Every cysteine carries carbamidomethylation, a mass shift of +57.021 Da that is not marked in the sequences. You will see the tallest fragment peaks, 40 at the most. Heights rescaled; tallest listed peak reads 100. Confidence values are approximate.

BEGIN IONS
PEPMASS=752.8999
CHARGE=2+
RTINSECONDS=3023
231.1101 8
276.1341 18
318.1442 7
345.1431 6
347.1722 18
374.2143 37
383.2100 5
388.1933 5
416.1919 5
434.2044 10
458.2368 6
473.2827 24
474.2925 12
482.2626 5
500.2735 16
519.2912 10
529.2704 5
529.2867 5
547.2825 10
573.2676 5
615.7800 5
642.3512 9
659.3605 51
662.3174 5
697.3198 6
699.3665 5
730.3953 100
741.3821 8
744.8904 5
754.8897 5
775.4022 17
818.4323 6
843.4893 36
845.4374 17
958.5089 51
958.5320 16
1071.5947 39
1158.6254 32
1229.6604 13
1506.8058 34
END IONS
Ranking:
1. FGAASLDLAWVAAGR - almost certain, 99%
Chemical formula: C69H105N19O19; Mass error: +1.2 ppm; Share of listed intensity explained: 71%; Bonds covered: 9 of 14; Organism: Caulobacter vibrioides; Residues the ladder does not order: F1-A3, A12-R15
Interpreted peaks: [(374.2143, "y4"), (473.2827, "y5"), (659.3605, "y6"), (730.3953, "y7"), (843.4893, "y8"), (958.5089, "y9"), (1071.5947, "y10"), (1158.6254, "y11"), (1229.6604, "y12"), (276.1341, "b3"), (347.1722, "b4"), (434.2044, "b5"), (547.2825, "b6"), (662.3174, "b7"), (775.4022, "b8"), (416.1919, "b5-H2O"), (529.2704, "b6-H2O"), (519.2912, "a6")]

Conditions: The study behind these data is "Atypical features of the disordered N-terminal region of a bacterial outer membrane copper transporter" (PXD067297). Sample source (organism): Caulobacter vibrioides NA1000. The sample: strain: NA1000; medium: PYE. Cleavage enzyme: trypsin. Acquisition instrument: timsTOF Pro.